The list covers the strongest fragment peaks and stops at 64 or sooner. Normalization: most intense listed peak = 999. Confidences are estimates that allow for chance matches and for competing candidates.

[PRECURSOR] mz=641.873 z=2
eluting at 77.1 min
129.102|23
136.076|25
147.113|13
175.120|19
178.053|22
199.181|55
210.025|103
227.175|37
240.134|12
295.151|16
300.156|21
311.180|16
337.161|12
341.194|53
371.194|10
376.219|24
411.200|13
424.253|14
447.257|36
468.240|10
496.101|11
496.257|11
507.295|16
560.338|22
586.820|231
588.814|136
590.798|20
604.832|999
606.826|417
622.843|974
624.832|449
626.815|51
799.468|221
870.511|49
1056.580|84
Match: LLADAPAALATAGK
Assignment confidence: fairly confident
Modifications: none; Chemical formula: C57H99N15O18; Calculated mass: 1281.7293 Da; Matched intensity: 13%; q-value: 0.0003; Source protein: Peroxin/Ferlin domain-containing protein (CHLRE_17g728250v5, A0A2K3CQS6); Position in protein: 2531-2544; Protein's organism: Chlamydomonas reinhardtii; Precursor neutral mass: 1281.731 Da; Residues the ladder does not order: A3-D4, P6-A8, T11-G13
Peak identities:
mz,ion
147.113,y1
376.219,y4
447.257,y5
560.338,y6
799.468,y9
870.511,y10
1056.580,y12
227.175,b2
129.102,y1-H2O
199.181,a2

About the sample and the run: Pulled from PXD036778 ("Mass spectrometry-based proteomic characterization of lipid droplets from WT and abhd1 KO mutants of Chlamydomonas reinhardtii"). Species: Chlamydomonas reinhardtii. Cleaved with trypsin. Instrument for these spectra: Q Exactive HF.